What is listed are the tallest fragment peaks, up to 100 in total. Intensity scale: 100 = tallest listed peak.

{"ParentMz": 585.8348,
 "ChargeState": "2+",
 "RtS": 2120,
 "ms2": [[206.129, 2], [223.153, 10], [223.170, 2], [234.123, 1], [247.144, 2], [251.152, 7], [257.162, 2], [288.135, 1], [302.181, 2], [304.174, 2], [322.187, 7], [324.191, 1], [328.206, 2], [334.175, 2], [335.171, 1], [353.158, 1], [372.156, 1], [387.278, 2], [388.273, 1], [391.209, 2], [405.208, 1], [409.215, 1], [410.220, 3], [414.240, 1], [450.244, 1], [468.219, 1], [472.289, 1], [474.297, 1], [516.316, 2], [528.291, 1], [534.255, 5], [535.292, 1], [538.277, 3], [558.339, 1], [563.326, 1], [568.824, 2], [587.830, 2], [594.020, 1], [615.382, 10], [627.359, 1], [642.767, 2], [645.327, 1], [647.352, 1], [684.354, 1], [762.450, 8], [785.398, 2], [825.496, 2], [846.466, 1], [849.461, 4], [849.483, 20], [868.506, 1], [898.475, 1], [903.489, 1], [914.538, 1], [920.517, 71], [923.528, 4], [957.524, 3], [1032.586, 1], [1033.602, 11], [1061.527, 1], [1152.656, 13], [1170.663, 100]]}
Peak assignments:
1170.663,precursor
920.517,y(8)
849.483,y(7)
1033.602,y(9)
223.153,a(2)
615.382,y(5)
762.450,y(6)
322.187,b(3)
251.152,b(2)
538.277,b(5)-H2O
391.209,b(4)-H2O
247.144,int(FV)
257.162,y(2)-NH3
516.316,y(4)
334.175,int(SFV)
304.174,b(3)-H2O
903.489,y(8)-NH3
409.215,b(4)
Proposed peptide: HLASFVEIVR
Probability: 99%
Mods: none
Elemental formula: C54H87N15O14
Theoretical neutral mass: 1169.6557 Da
Precursor error: -0.6 ppm
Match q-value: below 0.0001
Organism: Caulobacter vibrioides
Observed mass: 1169.655 Da
Order not shown by the fragments: E7-R10

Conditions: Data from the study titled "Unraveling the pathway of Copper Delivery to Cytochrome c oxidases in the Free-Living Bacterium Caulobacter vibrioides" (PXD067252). The sample under study is from Caulobacter vibrioides NA1000. Sample details: strain: NA1000; material: whole cells. Protease for the digest: trypsin. The measurements were made on timsTOF Pro.